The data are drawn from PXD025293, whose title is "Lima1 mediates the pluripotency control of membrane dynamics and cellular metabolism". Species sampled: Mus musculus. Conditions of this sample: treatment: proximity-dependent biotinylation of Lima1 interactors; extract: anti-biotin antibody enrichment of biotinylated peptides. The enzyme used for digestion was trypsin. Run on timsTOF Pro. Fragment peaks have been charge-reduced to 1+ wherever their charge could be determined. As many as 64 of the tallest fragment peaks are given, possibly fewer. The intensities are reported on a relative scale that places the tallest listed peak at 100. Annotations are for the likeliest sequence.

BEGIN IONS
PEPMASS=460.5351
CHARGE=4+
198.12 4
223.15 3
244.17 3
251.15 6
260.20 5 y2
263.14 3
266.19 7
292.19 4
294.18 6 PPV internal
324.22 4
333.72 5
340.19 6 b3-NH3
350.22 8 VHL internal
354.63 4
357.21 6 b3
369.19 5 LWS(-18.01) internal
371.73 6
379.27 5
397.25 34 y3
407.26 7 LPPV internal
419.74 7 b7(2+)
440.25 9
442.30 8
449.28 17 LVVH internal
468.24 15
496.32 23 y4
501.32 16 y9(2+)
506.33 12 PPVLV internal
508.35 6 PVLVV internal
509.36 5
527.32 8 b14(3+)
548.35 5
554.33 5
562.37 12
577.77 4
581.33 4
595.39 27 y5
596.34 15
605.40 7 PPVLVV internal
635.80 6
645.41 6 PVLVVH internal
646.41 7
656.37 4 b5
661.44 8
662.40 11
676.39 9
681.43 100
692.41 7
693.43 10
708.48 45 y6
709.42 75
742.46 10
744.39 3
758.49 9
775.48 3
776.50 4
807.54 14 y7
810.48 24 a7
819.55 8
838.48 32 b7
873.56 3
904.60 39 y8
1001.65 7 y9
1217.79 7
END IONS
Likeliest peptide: KLDLWS(-18.01)LPPVLVVHLK (confidence 85%)
Molecular formula: C91H147N21O19
Precursor mass error: -3.8 ppm
Intensity explained: 47%
Protein's organism: Mus musculus
Residues the ladder does not order: K1-D3, L4-W5, S6-L7, L15-K16